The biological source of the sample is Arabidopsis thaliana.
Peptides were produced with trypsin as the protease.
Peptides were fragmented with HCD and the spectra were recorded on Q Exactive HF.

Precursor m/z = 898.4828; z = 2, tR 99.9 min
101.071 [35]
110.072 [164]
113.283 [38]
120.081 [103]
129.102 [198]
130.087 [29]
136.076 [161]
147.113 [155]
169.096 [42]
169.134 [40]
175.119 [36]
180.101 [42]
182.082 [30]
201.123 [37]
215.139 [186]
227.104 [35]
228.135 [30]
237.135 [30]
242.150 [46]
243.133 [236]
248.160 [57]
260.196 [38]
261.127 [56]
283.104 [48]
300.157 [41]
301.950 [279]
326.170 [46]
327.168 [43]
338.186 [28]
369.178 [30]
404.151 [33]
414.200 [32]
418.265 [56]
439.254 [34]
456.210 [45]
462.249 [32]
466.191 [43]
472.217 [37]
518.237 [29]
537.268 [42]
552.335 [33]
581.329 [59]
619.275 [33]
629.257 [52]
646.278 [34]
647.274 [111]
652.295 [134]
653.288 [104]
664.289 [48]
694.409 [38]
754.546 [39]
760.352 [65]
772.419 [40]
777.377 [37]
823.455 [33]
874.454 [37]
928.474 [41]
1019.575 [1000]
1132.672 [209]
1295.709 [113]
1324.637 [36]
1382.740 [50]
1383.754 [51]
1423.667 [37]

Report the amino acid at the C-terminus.
K = lysine.

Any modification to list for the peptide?
Negative.

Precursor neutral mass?
First m/z − 1.00728, then × 2: 1794.951 Da.

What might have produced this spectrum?
LEGNSYIPVELYGLTK
P(correct): 0.90

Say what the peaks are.
129.102: y1-H2O, 130.087: y1-NH3, 136.076: imm. Y, 147.113: y1, 215.139: a2, 243.133: b2, 248.160: y2, 300.157: b3, 326.170: internal PVE, 414.200: b4, 418.265: y4, 439.254: internal IPVE, 581.329: y5, 646.278: b6-H2O, 647.274: b6-NH3, 664.289: b6, 694.409: y6, 760.352: b7-NH3, 777.377: b7, 823.455: y7, 1019.575: y9, 1132.672: y10, 1295.709: y11, 1382.740: y12, 1383.754: y12+i

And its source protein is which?
Beta-galactosidase 11 (BGAL11, Q9SCV1), residues 465 to 480 (shared; other genes: 1).